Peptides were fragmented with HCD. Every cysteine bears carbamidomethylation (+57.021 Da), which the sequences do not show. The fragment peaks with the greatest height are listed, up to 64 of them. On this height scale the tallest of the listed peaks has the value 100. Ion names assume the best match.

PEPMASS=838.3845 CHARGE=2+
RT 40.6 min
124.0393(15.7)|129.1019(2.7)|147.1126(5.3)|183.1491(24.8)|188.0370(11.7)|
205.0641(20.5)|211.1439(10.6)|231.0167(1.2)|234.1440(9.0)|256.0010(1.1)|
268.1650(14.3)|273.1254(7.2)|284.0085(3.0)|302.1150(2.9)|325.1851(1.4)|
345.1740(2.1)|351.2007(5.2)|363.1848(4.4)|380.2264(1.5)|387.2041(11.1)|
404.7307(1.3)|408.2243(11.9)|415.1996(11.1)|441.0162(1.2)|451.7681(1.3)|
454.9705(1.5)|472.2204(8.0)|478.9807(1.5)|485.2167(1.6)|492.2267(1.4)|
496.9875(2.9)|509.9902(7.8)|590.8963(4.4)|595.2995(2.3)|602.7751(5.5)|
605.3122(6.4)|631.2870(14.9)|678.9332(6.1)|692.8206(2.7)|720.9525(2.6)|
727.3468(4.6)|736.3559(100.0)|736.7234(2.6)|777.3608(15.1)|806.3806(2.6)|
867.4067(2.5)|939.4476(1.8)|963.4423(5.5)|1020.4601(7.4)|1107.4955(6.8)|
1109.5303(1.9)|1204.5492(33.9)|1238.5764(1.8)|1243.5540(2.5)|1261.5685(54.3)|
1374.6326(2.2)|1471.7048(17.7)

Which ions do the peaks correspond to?
129.1019 = y1-H2O; 147.1126 = y1; 183.1491 = PL-CO internal; 205.0641 = b2; 211.1439 = PL internal; 234.1440 = y2; 268.1650 = PLG internal; 302.1150 = b3; 345.1740 = y3-H2O; 351.2007 = b4-CH4SO; 363.1848 = y3; 387.2041 = a4; 408.2243 = b5-CH4SO; 415.1996 = b4; 472.2204 = b5; 485.2167 = PSGWG internal; 492.2267 = y4; 602.7751 = y11++; 605.3122 = y5; 631.2870 = y12++; 727.3468 = y14-H2O++; 736.3559 = y14++; 777.3608 = y7; 806.3806 = parent-CH4SO++; 963.4423 = y8; 1020.4601 = y9; 1107.4955 = y10; 1204.5492 = y11; 1243.5540 = y12-H2O; 1261.5685 = y12; 1471.7048 = y14

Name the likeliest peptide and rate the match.
GM(+15.99)PLGPSGWGDLEESK - 99%

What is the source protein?
Zinc transporter ZIP5 (SLC39A5, Q6ZMH5), residues 109 to 124.

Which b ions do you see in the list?
b2, b3, b4 and b5.

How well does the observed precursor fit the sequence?
Calculated m/z 838.3852 implies an error of -0.9 ppm.